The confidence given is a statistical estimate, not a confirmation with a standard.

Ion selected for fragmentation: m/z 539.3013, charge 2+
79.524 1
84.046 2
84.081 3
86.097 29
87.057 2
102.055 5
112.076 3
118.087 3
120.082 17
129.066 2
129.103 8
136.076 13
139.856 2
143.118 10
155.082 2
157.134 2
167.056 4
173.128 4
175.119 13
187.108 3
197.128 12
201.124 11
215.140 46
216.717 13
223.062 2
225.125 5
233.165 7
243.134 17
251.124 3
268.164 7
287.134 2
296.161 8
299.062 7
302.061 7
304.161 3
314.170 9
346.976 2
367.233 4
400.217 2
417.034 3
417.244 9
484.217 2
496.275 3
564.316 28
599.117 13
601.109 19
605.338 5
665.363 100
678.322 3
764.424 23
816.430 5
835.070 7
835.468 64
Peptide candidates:
- ELAVTFIER 0.99
Modified residues: none
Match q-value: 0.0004
Source protein: HAUS augmin-like complex subunit 2 (HAUS2, Q9NVX0)
Protein positions: 137-145
Taxon: Homo sapiens
Neutral mass: 1076.588 Da
Order not shown by the fragments: E1-L2
Fragment ions:
immonium E-H2O 84.046
immonium L/I 86.097
a1 102.055
immonium F 120.082
VT-CO internal 173.128
y1 175.119
VT internal 201.124
a2 215.140
b2-H2O 225.125
b2 243.134
y2-NH3 287.134
b3-H2O 296.161
y2 304.161
b3 314.170
y3-NH3 400.217
y3 417.244
b5-H2O 496.275
y4 564.316
y5 665.363
y6 764.424
y7 835.468

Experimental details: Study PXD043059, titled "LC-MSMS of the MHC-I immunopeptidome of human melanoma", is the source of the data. Sample species: Homo sapiens. Experimental condition: extract: MHC class I immunoprecipitated peptides. No enzymatic digestion preceded the measurement of these peptides. Acquired on orbitrap.